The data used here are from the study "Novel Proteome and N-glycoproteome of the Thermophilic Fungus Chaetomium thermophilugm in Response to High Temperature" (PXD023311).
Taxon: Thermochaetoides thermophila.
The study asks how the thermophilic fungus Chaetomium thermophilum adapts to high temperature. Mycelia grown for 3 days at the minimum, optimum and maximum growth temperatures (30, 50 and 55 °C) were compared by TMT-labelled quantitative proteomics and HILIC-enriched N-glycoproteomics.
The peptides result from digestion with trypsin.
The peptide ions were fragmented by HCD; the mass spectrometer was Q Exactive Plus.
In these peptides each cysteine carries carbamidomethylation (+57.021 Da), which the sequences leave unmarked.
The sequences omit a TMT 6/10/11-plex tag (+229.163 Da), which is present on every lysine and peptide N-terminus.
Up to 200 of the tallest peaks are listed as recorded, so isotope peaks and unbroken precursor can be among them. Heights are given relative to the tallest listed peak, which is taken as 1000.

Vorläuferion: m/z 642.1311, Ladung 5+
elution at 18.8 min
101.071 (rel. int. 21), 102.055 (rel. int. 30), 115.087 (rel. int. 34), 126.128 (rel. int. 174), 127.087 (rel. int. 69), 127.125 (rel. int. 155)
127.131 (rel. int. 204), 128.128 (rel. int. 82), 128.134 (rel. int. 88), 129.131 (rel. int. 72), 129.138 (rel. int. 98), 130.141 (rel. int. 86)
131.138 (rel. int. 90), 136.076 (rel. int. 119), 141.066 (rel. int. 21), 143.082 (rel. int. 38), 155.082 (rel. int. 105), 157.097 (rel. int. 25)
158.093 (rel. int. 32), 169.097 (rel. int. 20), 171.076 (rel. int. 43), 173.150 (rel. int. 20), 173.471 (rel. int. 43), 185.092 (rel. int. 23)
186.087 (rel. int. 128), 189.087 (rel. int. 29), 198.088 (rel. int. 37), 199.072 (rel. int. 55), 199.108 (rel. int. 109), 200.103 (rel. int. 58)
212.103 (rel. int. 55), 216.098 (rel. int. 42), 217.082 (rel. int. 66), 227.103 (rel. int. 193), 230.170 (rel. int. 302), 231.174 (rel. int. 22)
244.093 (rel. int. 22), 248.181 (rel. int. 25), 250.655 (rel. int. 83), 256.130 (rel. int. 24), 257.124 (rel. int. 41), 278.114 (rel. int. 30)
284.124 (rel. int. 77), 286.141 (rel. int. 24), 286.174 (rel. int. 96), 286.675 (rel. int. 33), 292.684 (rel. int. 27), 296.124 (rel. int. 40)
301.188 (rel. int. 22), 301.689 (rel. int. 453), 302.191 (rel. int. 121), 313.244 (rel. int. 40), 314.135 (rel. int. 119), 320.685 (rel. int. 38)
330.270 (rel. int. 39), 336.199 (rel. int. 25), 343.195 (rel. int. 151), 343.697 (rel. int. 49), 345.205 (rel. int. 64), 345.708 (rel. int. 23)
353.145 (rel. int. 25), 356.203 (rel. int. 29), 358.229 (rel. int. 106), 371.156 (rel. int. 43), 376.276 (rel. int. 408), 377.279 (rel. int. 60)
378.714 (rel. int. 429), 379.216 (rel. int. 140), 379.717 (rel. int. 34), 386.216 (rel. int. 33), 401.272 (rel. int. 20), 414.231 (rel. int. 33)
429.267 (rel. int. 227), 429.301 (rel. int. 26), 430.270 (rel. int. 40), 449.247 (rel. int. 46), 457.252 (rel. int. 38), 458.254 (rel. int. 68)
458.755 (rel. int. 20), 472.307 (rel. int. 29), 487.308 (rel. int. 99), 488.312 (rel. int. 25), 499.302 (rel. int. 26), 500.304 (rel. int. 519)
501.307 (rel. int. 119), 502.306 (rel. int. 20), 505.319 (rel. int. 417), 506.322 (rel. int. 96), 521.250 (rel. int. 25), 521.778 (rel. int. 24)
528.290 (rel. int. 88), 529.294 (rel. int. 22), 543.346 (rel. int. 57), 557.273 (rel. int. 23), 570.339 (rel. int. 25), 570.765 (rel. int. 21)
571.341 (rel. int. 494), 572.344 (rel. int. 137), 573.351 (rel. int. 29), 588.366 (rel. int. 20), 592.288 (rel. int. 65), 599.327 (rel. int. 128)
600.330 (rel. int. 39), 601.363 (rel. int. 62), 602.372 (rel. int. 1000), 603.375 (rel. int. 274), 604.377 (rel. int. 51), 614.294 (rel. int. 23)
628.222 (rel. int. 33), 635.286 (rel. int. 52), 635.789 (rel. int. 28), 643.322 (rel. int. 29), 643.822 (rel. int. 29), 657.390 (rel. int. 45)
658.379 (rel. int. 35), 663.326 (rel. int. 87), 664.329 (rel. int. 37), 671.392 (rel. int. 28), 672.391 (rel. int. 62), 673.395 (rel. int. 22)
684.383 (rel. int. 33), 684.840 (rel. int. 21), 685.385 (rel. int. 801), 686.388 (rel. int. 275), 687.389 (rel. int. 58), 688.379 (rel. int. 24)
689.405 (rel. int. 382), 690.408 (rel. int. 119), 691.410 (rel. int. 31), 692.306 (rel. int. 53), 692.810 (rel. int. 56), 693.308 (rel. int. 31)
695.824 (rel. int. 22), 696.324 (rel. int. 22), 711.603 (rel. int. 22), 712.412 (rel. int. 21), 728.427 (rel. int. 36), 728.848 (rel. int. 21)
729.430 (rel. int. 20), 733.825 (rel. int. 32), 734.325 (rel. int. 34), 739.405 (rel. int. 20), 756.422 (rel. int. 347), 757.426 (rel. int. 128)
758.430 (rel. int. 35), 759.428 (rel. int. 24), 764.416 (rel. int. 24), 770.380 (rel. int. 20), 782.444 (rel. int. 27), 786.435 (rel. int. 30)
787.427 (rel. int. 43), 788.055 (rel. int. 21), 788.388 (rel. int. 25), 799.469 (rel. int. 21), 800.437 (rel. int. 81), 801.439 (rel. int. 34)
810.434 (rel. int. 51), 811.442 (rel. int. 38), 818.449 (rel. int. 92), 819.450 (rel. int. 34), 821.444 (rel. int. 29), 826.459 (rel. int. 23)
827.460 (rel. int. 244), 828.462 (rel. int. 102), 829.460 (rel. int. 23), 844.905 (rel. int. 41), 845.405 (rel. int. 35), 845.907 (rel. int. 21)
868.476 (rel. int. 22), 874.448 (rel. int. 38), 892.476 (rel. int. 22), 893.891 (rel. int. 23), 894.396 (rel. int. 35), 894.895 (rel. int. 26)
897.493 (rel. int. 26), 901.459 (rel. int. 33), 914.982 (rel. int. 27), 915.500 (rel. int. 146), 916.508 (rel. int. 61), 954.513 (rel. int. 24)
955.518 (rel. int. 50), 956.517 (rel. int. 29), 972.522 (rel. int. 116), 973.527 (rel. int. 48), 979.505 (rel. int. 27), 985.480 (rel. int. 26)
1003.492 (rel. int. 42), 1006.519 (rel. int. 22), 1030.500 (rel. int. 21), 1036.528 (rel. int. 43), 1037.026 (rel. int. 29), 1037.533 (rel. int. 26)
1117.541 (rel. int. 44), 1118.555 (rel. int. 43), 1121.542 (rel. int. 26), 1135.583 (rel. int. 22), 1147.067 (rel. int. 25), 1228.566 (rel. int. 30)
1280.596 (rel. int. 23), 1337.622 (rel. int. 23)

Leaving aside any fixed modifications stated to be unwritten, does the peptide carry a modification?
The answer is no.

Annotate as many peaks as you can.
y1 +K = 376.276 | y2 +E = 505.319 | y3 +P = 602.372 | y3(2+) = 301.689 | y4 +S = 689.405 | y4(2+) = 345.205 | y5 +E = 818.449 | y6 +P = 915.500 | y6(2+) = 458.254 | y7 +G = 972.522 | y8 +Y = 1135.583 | y11(2+) +KEN = 868.476 | b1 +Q = 358.229 | b2 +A = 429.267 | b3 +A = 500.304 | b4 +A = 571.341 | b5 +N = 685.385 | b6 +A = 756.422 | b7 +A = 827.460 | b8 +Q = 955.518 | b14(2+) = 914.982 | b15(2+) +E = 979.505 | b16(2+) +N = 1036.528 | y2-18 = 487.308 | y3-18(2+) = 292.684 | y4-18 = 671.392 | y4-18(2+) = 336.199 | y5-18 = 800.437 | y6-18 = 897.493 | y6-18(2+) = 449.247 | y7-18 = 954.513 | b7-17 = 810.434 | a2 = 401.272 | a3 = 472.307 | a4 = 543.346 | a5 = 657.390 | a6 = 728.427 | a7 = 799.469 | AA-28 internal = 115.087 | GP-28 internal = 127.087 | AA internal = 143.082 | GP internal = 155.082 | SP-28 internal = 157.097 | AN-28 internal = 158.093 | SP internal = 185.092 | AN internal = 186.087 | SE-28 internal = 189.087 | QS-18 internal = 198.088 | SE-18 internal = 199.072 | PE-28 internal = 199.108 | AQ internal = 200.103 | QS internal = 216.098 | SE internal = 217.082 | PE internal = 227.103 | EN internal = 244.093 | AAN internal = 257.124 | NY internal = 278.114 | GPE internal = 284.124 | PES-18 internal = 296.124 | PES internal = 314.135 | GPES internal = 371.156 | AK internal = 429.301 | NAKE internal = 672.391 | KENY internal = 764.416 | Q immonium = 101.071 | E immonium = 102.055 | Y immonium = 136.076 | cleaved tag = 230.170 | reporter ion = 126.128 | reporter ion = 127.125 | reporter ion = 127.131 | reporter ion = 128.128 | reporter ion = 128.134 | reporter ion = 129.131 | reporter ion = 129.138 | reporter ion = 130.141 | reporter ion = 131.138 | cleaved tag iso1 = 231.174 | y3(2+) iso1 = 302.191 | y4(2+) iso1 = 345.708 | y1 iso1 = 377.279 | b2 iso1 = 430.270 | y6(2+) iso1 = 458.755 | y2-18 iso1 = 488.312 | b3 iso1 = 501.307 | b3 iso2 = 502.306 | y2 iso1 = 506.322 | b4 iso1 = 572.344 | b4 iso2 = 573.351 | y3 iso1 = 603.375 | y3 iso2 = 604.377 | NAKE internal iso1 = 673.395 | b5 iso1 = 686.388 | b5 iso2 = 687.389 | y4 iso1 = 690.408 | y4 iso2 = 691.410 | a6 iso1 = 729.430 | b6 iso1 = 757.426 | b6 iso2 = 758.430 | b6 iso3 = 759.428 | y5-18 iso1 = 801.439 | b7-17 iso1 = 811.442 | y5 iso1 = 819.450 | b7 iso1 = 828.462 | b7 iso2 = 829.460 | y6 iso1 = 916.508 | b8 iso1 = 956.517 | y7 iso1 = 973.527 | b16(2+) iso1 = 1037.026 | b16(2+) iso2 = 1037.533

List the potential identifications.
QAAANAAQSEDNAKENYGPESPEK
Match probability: 99%
Also possible: nothing close